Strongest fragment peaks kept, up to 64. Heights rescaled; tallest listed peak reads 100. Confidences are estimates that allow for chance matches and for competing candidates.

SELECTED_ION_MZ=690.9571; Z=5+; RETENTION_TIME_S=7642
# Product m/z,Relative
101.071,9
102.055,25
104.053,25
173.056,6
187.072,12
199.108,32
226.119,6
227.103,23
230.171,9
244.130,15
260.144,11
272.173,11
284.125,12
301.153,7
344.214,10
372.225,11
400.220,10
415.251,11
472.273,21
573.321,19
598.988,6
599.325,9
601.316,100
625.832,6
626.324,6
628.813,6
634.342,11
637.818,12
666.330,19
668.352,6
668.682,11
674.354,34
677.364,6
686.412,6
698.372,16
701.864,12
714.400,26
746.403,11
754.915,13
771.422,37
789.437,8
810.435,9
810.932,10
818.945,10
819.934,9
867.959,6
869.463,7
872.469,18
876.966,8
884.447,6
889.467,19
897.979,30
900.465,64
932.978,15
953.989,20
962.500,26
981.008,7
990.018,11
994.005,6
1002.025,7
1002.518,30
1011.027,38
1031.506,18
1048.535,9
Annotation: y2 = 272.173, y6 = 789.437, y10 2+ = 634.342, y11 2+ = 698.372, y12 2+ = 754.915, y13 2+ = 818.945, y14 2+ = 869.463, y15 2+ = 897.979, y15 3+ = 598.988, y16 2+ = 962.500, y17 2+ = 1011.027, y17 3+ = 674.354, b10 2+ = 637.818, b11 2+ = 666.330, y6-H2O = 771.422, y10-NH3 2+ = 625.832, y12-NH3 2+ = 746.403, y13-NH3 2+ = 810.435, y15-NH3 2+ = 889.467, y16-NH3 2+ = 953.989, y17-H2O 2+ = 1002.025, y17-NH3 2+ = 1002.518, b10-H2O 2+ = 628.813, int(DG) = 173.056, int(GE) = 187.072, int(PT) = 199.108, int(PE) = 227.103, int(PEG) = 284.125, int(GTQL) = 400.220, Imm-Q = 101.071, Imm-E = 102.055, Imm-M = 104.053, intact tag = 230.171, y15 3+ iso1 = 599.325, y13-NH3 2+ iso1 = 810.932
Leading candidate: NAGEIGEMK[+229.1629]DGVPEGTQLQAHRNPTYRPR
ID confidence: 0.90
Mass error: +1.9 ppm; Explained intensity: 55%; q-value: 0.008; Residues whose order the peaks leave open: N1-D10, A20-N23, P24-R27, P28-R29

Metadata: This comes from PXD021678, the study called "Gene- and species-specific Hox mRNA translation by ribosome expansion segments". Sample organism: Mus musculus. Sample details: strain: C3H/10T1/2; material: cell lysate; extract: 4xS1m aptamer RNA pulldown, RNase A eluate. The digest was prepared with trypsin. Spectra were acquired by HCD fragmentation; the instrument was LTQ Orbitrap Elite.